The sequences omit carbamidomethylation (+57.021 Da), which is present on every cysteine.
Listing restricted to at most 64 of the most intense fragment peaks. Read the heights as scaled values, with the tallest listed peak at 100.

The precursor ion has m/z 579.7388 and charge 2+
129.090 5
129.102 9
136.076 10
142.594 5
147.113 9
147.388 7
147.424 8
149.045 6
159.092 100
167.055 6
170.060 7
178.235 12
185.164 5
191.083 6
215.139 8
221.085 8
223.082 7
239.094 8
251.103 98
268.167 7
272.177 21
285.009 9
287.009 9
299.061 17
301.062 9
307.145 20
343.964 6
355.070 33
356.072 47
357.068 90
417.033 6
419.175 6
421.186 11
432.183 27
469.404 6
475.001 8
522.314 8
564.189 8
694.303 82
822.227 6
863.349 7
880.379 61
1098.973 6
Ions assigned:
W immonium: 159.092
a2+: 251.103
y5+: 694.303
y6+: 880.379
y6-NH3++: 432.183
y2+: 307.145
y3+: 421.186
Y immonium: 136.076
y1-H2O+: 129.102
y1+: 147.113
y4-NH3+: 564.189
y6-NH3+: 863.349
Leading candidate: DYWLCNCK
Reliability: near certain, 99%
Alternatives: none in contention
Theoretical neutral mass: 1157.4634 Da; Error: -0.3 ppm; Matched intensity: 53%; Neutral mass: 1157.463 Da; Residues whose order the peaks leave open: D1-Y2, L4-C5

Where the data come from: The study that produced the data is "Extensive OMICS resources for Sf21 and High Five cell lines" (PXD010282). Species in the dataset: Spodoptera frugiperda and Trichoplusia ni. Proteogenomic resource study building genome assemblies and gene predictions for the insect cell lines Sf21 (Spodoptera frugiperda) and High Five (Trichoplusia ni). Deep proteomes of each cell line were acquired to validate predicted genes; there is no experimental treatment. Sample conditions: strain: High Five; material: cells; extract: tryptic peptides, high pH reversed-phase prefractionated; method: MaxQuant Andromeda peak list, HCD FTMS. Cleaved with trypsin. Peaks come from MaxQuant's processed lists, in which most multiply charged fragments are given as 1+.